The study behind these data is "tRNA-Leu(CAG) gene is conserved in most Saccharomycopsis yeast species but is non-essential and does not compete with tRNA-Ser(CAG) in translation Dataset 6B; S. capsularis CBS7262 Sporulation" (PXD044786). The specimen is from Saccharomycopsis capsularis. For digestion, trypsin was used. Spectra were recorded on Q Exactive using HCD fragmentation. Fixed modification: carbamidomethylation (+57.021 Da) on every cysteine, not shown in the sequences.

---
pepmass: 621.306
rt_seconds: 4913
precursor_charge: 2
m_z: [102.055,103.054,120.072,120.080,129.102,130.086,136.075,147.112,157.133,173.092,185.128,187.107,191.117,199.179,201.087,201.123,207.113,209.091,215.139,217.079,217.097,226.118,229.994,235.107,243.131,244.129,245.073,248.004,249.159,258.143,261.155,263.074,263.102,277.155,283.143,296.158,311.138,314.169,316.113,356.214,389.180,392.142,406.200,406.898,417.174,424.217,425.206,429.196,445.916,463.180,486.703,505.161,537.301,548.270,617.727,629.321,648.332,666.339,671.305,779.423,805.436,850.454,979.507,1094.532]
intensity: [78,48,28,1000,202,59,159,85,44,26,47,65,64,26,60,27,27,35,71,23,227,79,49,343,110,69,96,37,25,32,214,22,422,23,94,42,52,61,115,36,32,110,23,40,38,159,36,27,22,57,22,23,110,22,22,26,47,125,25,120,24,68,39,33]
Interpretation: FDEAIELYNK
Est. probability: 0.99
Formula: C57H84N12O19; Matched intensity: 77%; Backbone bonds with an ion: 9 of 9; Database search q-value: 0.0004; Protein: Hsp90 cochaperone (DASC09_022800, A0AAV5QKT6); Neutral mass: 1240.597 Da
What each peak is:
  102.055 imm. E
  120.080 imm. F
  129.102 y1-H2O
  130.086 y1-NH3
  136.075 imm. Y
  147.112 y1
  157.133 int AI-CO
  173.092 int EA-CO
  185.128 int AI
  201.087 int EA
  215.139 int IE-CO
  217.079 int DE-CO
  235.107 a2
  243.131 int IE
  244.129 y2-NH3
  245.073 int DE
  249.159 int LY-CO
  261.155 y2
  263.102 b2
  277.155 int LY
  296.158 int EAI-H2O
  314.169 int EAI
  316.113 int DEA
  356.214 int IEL
  392.142 b3
  424.217 y3
  429.196 int DEAI
  463.180 b4
  537.301 y4
  648.332 y5-H2O
  666.339 y5
  779.423 y6
  850.454 y7
  979.507 y8
  1094.532 y9